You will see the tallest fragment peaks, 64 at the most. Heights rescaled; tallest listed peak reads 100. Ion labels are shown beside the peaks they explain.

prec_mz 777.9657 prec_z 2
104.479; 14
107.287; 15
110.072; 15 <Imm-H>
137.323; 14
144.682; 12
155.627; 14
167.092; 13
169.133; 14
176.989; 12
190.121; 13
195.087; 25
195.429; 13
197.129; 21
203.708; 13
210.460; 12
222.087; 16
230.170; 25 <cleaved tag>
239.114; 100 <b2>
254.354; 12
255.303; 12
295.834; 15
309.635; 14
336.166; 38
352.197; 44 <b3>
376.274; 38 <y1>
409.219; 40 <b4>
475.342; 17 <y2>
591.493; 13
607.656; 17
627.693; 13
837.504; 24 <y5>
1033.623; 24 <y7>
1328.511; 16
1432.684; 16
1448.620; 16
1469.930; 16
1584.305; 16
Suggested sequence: THLGLPVFNTVK[+229.1629] (prob. 99%)
Modified residues: a TMT 6/10/11-plex tag on K12
Precursor mass error: +2.3 ppm
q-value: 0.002
From protein: Succinate--CoA ligase [ADP/GDP-forming] subunit alpha, mitochondrial (SUCLG1, A0A5F9D3I3)
Location: 94-105
Taxon: Oryctolagus cuniculus
Observed mass: 1553.917 Da
Stretches of unproven order: T1-H2, P6-V7, F8-T10

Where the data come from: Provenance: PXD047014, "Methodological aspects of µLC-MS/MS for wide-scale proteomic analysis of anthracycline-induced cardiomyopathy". The sample was prepared from Oryctolagus cuniculus. Recorded for this sample: strain: New Zealand White; material: left ventricular myocardium; tmt channels: daunorubicin-treated and saline control, 3 animals each. Proteins were proteolysed with trypsin. For these measurements the instrument was Q Exactive and fragmentation was done by HCD.